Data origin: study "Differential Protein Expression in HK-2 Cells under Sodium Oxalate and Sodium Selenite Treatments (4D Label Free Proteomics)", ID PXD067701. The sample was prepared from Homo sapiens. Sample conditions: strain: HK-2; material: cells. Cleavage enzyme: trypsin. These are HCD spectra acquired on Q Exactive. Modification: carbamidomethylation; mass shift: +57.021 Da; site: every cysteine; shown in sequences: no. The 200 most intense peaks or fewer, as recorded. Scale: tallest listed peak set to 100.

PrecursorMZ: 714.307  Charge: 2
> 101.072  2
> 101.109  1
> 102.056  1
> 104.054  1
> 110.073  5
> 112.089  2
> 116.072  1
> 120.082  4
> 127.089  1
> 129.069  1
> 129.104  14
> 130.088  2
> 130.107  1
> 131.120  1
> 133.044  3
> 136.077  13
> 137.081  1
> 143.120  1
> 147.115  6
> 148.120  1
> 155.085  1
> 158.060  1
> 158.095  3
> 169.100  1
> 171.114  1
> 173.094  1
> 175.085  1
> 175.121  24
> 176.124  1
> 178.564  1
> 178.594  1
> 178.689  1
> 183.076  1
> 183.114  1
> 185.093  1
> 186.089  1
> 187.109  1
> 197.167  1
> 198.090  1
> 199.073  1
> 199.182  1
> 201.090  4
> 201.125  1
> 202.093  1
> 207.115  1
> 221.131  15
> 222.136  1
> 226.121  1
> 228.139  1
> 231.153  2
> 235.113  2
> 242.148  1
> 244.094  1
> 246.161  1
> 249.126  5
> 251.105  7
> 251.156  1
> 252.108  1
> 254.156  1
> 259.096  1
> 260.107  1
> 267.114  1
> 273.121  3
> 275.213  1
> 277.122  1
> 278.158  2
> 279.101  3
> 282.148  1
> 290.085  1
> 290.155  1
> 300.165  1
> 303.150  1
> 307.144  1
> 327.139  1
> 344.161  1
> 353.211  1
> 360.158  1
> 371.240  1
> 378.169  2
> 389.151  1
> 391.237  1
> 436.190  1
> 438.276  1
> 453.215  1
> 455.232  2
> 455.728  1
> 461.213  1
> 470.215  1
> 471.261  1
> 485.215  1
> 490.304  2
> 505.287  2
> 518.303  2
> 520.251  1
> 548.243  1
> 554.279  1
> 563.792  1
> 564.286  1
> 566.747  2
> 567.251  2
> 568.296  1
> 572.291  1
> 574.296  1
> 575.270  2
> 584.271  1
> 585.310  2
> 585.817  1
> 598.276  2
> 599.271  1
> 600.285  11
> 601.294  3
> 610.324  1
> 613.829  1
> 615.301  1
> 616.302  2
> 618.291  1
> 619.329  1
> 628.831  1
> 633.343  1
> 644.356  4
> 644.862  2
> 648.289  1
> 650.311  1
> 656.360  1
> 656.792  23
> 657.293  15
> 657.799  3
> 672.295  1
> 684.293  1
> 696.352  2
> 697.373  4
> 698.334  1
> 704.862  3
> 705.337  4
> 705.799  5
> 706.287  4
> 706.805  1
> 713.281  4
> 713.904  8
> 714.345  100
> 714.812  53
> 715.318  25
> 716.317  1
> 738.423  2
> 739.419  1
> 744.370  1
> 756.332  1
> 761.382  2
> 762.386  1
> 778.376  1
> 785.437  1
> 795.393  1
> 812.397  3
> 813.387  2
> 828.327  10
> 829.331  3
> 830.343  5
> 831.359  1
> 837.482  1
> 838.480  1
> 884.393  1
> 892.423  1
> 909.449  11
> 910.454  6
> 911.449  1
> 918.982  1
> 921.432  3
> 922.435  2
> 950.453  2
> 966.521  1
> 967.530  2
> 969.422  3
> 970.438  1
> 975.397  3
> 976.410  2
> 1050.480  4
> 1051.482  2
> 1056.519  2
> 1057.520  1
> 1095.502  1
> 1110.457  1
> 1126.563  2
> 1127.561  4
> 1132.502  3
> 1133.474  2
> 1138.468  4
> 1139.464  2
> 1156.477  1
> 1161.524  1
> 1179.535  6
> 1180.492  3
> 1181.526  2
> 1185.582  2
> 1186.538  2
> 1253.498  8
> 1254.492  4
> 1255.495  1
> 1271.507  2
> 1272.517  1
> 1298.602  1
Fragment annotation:
ion	m/z
y1	175.121
y3	453.215
y4	600.285
y6	830.343
y9++	656.792
b2	279.101
b4	598.276
b6	828.327
b7	975.397
b8	1138.468
b9	1253.498
y1-NH3	158.095
y2-NH3	273.121
y3-NH3	436.190
y7-NH3	969.422
y7-NH3++	485.215
y8-NH3++	566.747
a2	251.105
p-NH3++	705.799
imm R-NH3	112.089
imm F	120.082
imm Y	136.077
imm Y M+1	137.081
y1 M+1	176.124
a2 M+1	252.108
y8-NH3++ M+1	567.251
y4 M+1	601.294
y9++ M+1	657.293
y9++ M+2	657.799
b6 M+1	829.331
b8 M+1	1139.464
b9 M+1	1254.492
b9 M+2	1255.495
What it could be:
1) DYYRDDFYDR (prob. 99%)
Explained intensity: 27% | Cleavages seen: 7 of 9 | Species: Homo sapiens | Measured neutral mass: 1426.599 Da | Residues the ladder does not order: Y3-R4